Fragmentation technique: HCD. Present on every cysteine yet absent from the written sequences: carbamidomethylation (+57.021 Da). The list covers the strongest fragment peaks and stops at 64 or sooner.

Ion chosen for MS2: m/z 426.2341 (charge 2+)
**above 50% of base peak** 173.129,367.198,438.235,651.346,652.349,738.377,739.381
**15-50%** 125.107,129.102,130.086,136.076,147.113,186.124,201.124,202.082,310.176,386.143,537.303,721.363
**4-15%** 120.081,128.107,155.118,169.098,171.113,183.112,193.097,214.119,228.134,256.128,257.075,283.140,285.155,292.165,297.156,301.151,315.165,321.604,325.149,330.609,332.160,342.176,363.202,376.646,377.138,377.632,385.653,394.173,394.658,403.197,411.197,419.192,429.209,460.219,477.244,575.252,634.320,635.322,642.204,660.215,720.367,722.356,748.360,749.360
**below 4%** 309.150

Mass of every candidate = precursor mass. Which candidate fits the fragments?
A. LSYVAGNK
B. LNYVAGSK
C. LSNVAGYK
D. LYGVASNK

LSNVAGYK, labeled C.

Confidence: confident
Peak assignments: 129.102 [y1-18], 130.086 [y1-17], 136.076 [imm(Y)], 147.113 [y1], 171.113 [int(VA)], 173.129 [a2], 183.112 [b2-18], 186.124 [int(NV-28)], 201.124 [b2], 202.082 [int(SN)], 214.119 [int(NV)], 228.134 [int(VAG)], 283.140 [int(SNV-18)], 285.155 [int(NVA)], 292.165 [y2-18], 297.156 [b3-18], 301.151 [int(SNV)], 310.176 [y2], 315.165 [b3], 342.176 [int(NVAG)], 367.198 [y3], 438.235 [y4], 537.303 [y5], 634.320 [y6-17], 651.346 [y6], 720.367 [y7-18], 738.377 [y7]